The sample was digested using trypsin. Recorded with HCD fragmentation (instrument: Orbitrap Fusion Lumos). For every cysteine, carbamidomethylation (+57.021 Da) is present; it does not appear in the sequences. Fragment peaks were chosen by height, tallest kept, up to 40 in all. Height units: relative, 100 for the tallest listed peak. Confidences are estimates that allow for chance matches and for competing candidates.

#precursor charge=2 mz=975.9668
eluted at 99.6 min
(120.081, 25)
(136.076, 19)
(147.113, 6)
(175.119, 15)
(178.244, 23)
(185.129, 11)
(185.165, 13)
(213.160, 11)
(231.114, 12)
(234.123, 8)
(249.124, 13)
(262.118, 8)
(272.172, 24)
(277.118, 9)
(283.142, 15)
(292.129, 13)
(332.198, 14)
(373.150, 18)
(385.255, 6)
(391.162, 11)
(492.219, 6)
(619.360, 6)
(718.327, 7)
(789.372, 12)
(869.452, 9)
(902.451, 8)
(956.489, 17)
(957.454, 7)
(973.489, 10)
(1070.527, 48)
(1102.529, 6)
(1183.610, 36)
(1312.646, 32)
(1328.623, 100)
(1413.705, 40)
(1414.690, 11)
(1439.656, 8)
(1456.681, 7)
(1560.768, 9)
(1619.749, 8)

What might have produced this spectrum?
IAFYQPEEALAQWNDR 90%

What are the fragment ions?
{"175.119": "y1+", "718.327": "y5+", "789.372": "y6+", "902.451": "y7+", "973.489": "y8+", "1102.529": "y9+", "1328.623": "y11+", "1456.681": "y12+", "1619.749": "y13+", "185.129": "b2+", "332.198": "b3+", "1439.656": "y12-NH3+", "120.081": "imm. F", "136.076": "imm. Y"}
Probable co-eluting peptide: EFNFTEINSSYYALPR (2+, m/z 975.97): y2+ 272.172, b2+ 277.118, y3+ 385.255, b3+ 391.162, y5+ 619.360, y7+ 869.452, y8+ 956.489, y9+ 1070.527, y10+ 1183.610, y12+ 1413.705, y13+ 1560.768